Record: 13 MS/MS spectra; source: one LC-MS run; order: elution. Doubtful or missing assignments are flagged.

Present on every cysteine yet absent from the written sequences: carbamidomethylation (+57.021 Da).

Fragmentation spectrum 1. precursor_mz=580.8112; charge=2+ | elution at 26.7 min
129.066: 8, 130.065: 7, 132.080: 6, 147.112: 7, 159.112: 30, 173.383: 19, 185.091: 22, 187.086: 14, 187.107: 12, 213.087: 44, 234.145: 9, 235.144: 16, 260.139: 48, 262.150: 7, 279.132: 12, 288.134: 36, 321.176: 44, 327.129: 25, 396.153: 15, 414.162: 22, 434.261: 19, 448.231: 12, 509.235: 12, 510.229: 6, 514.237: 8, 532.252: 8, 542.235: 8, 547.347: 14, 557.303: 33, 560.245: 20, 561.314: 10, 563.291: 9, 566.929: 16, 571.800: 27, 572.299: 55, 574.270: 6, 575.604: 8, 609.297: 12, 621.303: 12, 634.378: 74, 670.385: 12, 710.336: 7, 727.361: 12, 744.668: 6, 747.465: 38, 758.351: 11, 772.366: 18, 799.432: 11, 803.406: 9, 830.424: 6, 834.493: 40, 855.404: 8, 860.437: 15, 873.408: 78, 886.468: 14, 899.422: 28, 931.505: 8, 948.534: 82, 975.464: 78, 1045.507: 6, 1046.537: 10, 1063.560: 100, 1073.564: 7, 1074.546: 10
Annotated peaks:
147.112,y1
234.145,y2
321.176,y3
434.261,y4
547.347,y5
634.378,y6
747.465,y7
834.493,y8
948.534,y9
1063.560,y10
213.087,b2
327.129,b3
414.162,b4
727.361,b7
931.505,y9-NH3
1046.537,y10-NH3
396.153,b4-H2O
509.235,b5-H2O
710.336,b7-NH3
185.091,a2
571.800,precursor-H2O^2
572.299,precursor-NH3^2
Candidates:
1. PDNSISLISSK [99%]
Calculated mass: 1159.6085 Da
Taxon: Ferrimicrobium acidiphilum

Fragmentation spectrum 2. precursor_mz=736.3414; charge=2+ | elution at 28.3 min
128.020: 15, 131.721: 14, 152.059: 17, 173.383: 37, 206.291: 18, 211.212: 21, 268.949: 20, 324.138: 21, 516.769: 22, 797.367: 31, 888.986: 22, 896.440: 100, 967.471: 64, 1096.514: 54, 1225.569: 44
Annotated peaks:
797.367,b7
896.440,b8
967.471,b9
1096.514,b10
1225.569,b11
Candidates:
1. IAAHQM[Oxidation]EVAEEDL [80%]

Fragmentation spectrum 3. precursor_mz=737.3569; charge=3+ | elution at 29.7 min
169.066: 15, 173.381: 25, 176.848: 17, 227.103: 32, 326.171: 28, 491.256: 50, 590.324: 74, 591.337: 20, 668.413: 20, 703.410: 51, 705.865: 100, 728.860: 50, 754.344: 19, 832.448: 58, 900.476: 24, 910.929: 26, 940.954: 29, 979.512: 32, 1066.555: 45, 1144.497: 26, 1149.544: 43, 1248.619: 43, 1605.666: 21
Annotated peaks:
491.256,y4
590.324,y5
703.410,y6
832.448,y7
979.512,y8
1066.555,y9
940.954,y16^2
1144.497,b10
754.344,b13^2
910.929,b16^2
Candidates:
1. ETVDQ[Deamidated]NDKNVSFEIVTSQR [35%]
2. ETVDQN[Deamidated]DKNVSFEIVTSQR [30%]
3. ETVDQNDKN[Deamidated]VSFEIVTSQR [25%]
Localization is not certain.
Taxon: Ferrimicrobium acidiphilum

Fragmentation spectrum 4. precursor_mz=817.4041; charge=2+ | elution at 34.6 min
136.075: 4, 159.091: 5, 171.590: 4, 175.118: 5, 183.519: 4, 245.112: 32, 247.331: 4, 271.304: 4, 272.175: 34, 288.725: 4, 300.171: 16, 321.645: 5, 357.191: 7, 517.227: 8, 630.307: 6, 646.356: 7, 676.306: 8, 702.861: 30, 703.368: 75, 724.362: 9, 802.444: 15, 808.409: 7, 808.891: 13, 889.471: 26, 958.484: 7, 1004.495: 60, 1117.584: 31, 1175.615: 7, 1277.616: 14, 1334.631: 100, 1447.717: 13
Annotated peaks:
175.118,y1
646.356,y6
703.368,y7
802.444,y8
889.471,y9
1004.495,y10
1117.584,y11
1277.616,y12
1334.631,y13
1447.717,y14
724.362,y14^2
300.171,b2
357.191,b3
517.227,b4
630.307,b5
272.175,a2
808.409,precursor-H2O^2
808.891,precursor-NH3^2
159.091,W immonium
Candidates:
1. WLGCIDSVGGQ[Deamidated]TLAR [90%]
Calculated mass: 1632.7930 Da
Taxon: Ferrimicrobium acidiphilum

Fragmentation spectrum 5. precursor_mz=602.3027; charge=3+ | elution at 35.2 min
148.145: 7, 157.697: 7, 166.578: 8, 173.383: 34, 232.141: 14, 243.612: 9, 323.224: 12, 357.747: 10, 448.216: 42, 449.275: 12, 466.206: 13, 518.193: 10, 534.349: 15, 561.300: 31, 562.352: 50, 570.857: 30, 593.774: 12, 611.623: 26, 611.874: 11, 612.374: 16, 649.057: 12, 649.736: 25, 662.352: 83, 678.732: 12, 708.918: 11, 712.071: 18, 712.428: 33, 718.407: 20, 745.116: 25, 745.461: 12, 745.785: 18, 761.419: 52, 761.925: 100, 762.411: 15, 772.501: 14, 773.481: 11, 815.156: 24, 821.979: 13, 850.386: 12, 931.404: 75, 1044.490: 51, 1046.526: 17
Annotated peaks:
232.141,y2
448.216,y4
561.300,y5
662.352,y6
761.419,y7
931.404,b9
466.206,b9^2
1044.490,b10
Candidates:
1. DSN[Deamidated]GKEIDAIVTLTDGR [85%]
Calculated mass: 1803.8850 Da

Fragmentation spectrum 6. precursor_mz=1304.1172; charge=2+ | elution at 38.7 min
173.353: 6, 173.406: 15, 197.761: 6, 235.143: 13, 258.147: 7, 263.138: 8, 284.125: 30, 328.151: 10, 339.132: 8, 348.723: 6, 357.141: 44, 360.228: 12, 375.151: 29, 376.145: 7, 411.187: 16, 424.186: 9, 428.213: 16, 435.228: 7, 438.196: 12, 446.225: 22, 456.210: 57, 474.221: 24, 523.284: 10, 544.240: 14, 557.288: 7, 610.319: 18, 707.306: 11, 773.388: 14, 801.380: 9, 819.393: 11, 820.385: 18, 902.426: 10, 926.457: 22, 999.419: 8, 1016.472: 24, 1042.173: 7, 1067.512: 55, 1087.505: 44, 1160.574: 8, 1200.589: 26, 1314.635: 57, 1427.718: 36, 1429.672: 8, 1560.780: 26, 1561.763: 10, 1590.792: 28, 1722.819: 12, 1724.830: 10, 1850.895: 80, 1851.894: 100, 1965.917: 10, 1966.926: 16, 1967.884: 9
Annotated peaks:
360.228,y3
523.284,y4
610.319,y5
773.388,y6
902.426,y7
1016.472,y8
1087.505,y9
1200.589,y10
1314.635,y11
1427.718,y12
1590.792,y13
1850.895,y15
1965.917,y16
1067.512,y18^2
375.151,b4
474.221,b5
357.141,b4-H2O
456.210,b5-H2O
446.225,a5
284.125,int PAD
424.186,int PYY
428.213,int LANE
544.240,int PADPY
707.306,int PADPYY
1851.894,y15 13C
1966.926,y16 13C
Candidates:
1. GTDTVPADPYYLNLANEYSYNVK [99%]
Calculated mass: 2606.2177 Da
Taxon: Ferrimicrobium acidiphilum

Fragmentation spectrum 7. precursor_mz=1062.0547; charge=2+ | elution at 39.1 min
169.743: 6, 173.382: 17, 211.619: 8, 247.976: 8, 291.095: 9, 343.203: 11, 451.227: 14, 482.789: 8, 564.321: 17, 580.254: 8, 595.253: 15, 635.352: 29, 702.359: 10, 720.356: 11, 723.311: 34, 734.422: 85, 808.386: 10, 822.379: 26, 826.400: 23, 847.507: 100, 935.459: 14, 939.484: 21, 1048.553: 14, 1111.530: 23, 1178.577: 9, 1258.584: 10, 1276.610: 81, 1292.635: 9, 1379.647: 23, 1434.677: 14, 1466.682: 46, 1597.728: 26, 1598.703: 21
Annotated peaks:
1276.610,y13
451.227,b4
564.321,b5
635.352,b6
734.422,b7
847.507,b8
Candidates:
1. IEHALAVLPPAGATTTEIGDF [90%]
Calculated mass: 2122.0946 Da
Taxon: Ferrimicrobium acidiphilum

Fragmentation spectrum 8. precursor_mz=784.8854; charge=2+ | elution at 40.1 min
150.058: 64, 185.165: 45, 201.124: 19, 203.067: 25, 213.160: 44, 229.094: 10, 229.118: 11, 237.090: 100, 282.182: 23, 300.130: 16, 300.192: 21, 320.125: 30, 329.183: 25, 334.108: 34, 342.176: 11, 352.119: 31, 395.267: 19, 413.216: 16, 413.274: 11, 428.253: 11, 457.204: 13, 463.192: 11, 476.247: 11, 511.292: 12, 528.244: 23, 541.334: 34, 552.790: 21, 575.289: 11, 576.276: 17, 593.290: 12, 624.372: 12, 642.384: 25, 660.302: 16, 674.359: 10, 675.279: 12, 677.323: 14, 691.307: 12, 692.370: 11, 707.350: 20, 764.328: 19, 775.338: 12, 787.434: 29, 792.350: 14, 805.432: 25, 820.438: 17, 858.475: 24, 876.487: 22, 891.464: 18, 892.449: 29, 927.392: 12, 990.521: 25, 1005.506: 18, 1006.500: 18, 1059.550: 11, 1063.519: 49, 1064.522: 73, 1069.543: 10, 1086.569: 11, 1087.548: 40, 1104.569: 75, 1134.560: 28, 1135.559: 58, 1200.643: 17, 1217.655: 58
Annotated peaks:
150.058,y1
237.090,y2
352.119,y3
764.328,y7
927.392,y8
213.160,b2
300.192,b3
413.274,b4
541.334,b5
642.384,b6
805.432,b7
876.487,b8
990.521,b9
1104.569,b10
1217.655,b11
334.108,y3-H2O
675.279,y6-H2O
282.182,b3-H2O
395.267,b4-H2O
624.372,b6-H2O
787.434,b7-H2O
858.475,b8-H2O
1086.569,b10-H2O
1087.548,b10-NH3
1200.643,b11-NH3
185.165,a2
201.124,int IS
203.067,int DS
229.094,int NN
229.118,int ID
300.130,int ANN
329.183,int SLQ
342.176,int NNI
413.216,int ANNI
457.204,int NNID
463.192,int YANN
Candidates:
1. VISLQTYANNIDSM [99%]
Calculated mass: 1567.7552 Da

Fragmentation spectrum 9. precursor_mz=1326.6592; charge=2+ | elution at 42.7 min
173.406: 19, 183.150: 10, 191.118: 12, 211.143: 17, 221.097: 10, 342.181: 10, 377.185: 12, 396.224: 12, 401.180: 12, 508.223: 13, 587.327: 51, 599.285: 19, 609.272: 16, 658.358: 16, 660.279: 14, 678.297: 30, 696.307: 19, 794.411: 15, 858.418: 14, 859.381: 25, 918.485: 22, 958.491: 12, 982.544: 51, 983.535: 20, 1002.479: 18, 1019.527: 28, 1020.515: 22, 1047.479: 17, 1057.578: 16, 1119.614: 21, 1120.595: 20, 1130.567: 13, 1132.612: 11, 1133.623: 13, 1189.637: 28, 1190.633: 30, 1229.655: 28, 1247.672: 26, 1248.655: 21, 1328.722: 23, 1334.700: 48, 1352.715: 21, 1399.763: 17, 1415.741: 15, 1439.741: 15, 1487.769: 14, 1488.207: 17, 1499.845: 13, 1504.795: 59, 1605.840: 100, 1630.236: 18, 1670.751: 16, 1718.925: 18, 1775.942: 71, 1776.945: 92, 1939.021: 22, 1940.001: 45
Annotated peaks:
221.097,y2
377.185,y4
587.327,y6
658.358,y7
982.544,y10
1119.614,y11
1190.633,y12
1247.672,y13
1334.700,y14
1504.795,y16
1605.840,y17
1718.925,y18
1775.942,y19
1939.021,y20
1047.479,b10
1670.751,b17
1487.769,y16-NH3
794.411,y17-H2O^2
609.272,b6-H2O
696.307,b7-H2O
191.118,a2
183.150,int PL-CO
211.143,int PL
396.224,int PLNA
1776.945,y19 13C
Candidates:
1. FAGSTYSYGITGLSGAHPLNAPIVGMA [99%]
Calculated mass: 2651.3054 Da
Taxon: Ferrimicrobium acidiphilum

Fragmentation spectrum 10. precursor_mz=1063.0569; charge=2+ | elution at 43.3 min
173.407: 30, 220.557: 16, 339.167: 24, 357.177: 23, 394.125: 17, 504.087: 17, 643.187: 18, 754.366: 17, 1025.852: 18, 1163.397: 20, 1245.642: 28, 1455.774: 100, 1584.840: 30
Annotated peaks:
1245.642,y11
1455.774,y13
1584.840,y14
357.177,b3
339.167,b3-H2O
Candidates:
1. EVQLAEPLPFDLDATELPK [60%]

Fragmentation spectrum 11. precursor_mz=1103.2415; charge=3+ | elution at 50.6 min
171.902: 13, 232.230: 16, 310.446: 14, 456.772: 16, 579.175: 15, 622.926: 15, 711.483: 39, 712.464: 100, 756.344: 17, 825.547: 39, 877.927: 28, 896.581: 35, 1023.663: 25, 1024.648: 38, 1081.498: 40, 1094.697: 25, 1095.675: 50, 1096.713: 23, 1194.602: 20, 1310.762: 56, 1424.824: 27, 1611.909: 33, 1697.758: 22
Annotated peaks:
712.464,y6
825.547,y7
896.581,y8
1024.648,y9
1095.675,y10
1310.762,y12
1611.909,y15
1081.498,b10
1194.602,b11
Candidates:
1. AMTTFSSQQVLM[Oxidation]QAGVGMLSQAQALPQ[Deamidated]LILK [70%]
2. AMTTFSSQQVLMQAGVGM[Oxidation]LSQAQALPQ[Deamidated]LILK [10%]
Localization is not certain.

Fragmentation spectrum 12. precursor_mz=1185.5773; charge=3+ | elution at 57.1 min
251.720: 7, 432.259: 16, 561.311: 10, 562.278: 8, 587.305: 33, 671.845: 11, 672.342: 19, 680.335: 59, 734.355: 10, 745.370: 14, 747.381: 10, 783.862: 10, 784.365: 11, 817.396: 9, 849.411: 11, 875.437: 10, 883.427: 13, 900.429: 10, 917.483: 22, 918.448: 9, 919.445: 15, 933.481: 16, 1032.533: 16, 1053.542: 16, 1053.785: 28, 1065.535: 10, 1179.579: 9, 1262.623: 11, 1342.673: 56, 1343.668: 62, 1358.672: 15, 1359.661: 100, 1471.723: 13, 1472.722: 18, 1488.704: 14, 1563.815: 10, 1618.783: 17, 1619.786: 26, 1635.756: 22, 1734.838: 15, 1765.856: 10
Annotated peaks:
432.259,y4
747.381,y6
917.483,y8
1359.661,y12
680.335,y12^2
1488.704,y13
1635.756,y14
1734.838,y15
734.355,b6
587.305,b5-H2O
817.396,b7-H2O
918.448,b8-H2O
1179.579,precursor-H2O^3
Candidates:
1. LFNMVETTILDGTQWAVFEP[Oxidation]N[Deamidated]DVGLWEGVTR [35%]
2. LFNMVETTILDGTQWAVFEPN[Deamidated]DVGLW[Oxidation]EGVTR [30%]
3. LFNMVETTILDGTQW[Oxidation]AVFEPN[Deamidated]DVGLWEGVTR [25%]
Localization is not certain.
Taxon: Ferrimicrobium acidiphilum

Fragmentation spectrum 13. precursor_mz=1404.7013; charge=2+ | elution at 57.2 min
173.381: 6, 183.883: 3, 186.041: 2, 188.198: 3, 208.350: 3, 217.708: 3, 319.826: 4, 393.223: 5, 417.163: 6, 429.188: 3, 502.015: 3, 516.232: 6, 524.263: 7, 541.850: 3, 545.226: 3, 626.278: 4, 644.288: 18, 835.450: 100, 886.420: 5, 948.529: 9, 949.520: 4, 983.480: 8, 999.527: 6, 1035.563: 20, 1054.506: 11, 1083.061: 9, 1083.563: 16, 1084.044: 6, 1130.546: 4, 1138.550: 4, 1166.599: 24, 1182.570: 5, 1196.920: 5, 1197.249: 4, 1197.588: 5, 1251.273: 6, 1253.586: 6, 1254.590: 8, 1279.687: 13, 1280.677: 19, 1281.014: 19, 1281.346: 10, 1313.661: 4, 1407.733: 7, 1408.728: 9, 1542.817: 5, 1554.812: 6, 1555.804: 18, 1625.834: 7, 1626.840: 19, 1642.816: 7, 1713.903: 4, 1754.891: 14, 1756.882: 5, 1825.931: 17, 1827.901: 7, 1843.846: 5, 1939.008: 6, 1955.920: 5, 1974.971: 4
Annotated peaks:
393.223,y3
524.263,y4
835.450,y7
948.529,y8
1035.563,y9
1166.599,y10
1279.687,y11
1408.728,y12
1555.804,y13
1626.840,y14
1754.891,y15
1825.931,y16
1939.008,y17
1083.061,y19^2
516.232,b5
644.288,b6
983.480,b9
1054.506,b10
1182.570,b11
1253.586,b12
1642.816,b15
626.278,b6-H2O
1843.846,b17-NH3
1955.920,b18-H2O
417.163,int DTEA
1083.563,y19^2 13C
1254.590,b12 13C
Candidates:
1. VDTEAQPELAQAFQ[Deamidated]IMSIPTLMAFR [95%]
Calculated mass: 2807.3874 Da
Taxon: Ferrimicrobium acidiphilum

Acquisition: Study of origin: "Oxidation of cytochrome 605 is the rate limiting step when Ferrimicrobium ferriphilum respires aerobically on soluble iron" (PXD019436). Source species: Ferrimicrobium acidiphilum DSM 19497. Recorded for this sample: strain: DSM 19497; material: cells. Peptides were generated by digestion with trypsin. Acquisition: HCD on Orbitrap Fusion.